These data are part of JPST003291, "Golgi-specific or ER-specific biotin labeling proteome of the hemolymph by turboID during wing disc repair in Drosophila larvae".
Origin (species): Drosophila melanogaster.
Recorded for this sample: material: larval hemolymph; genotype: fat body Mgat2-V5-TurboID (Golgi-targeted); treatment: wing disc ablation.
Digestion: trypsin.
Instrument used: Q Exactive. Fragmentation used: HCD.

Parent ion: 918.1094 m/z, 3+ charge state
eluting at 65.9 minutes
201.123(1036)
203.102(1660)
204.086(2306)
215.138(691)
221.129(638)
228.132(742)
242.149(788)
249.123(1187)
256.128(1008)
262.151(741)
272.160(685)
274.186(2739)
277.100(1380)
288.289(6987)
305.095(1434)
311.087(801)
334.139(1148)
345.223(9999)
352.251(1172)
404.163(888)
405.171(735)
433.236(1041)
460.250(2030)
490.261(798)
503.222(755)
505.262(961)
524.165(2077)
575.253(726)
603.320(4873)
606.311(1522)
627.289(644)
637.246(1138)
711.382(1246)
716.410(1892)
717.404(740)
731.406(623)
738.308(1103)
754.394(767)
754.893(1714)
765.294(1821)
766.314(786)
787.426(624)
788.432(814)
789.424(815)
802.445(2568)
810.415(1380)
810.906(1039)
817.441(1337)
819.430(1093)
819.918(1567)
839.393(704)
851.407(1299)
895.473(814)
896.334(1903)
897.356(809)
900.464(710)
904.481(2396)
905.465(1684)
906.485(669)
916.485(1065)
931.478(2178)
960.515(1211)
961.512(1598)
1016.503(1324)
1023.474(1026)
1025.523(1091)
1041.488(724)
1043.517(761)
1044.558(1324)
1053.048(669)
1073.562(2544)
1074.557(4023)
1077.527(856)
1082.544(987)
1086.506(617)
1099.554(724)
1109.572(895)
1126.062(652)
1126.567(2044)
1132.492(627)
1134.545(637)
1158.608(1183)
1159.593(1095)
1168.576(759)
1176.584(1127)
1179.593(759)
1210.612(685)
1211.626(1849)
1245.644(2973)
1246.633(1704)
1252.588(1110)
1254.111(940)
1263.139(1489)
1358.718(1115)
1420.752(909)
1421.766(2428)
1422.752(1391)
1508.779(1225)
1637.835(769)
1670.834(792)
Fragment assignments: 274.186 y2, 311.087 a2, 490.261 y4, 524.165 b4, 637.246 b5, 731.406 y6, 765.294 b6, 802.445 y7, 896.334 b7, 931.478 y8, 1044.558 y9, 1158.608 y10, 1245.644 y11, 1358.718 y12
Proposed peptide: [+26.0157]-YC[+45.9877]GQLQMIQEQISNLEAQITDVR, probability 40%; or other, probability 60%
Observed mass: 2751.306 Da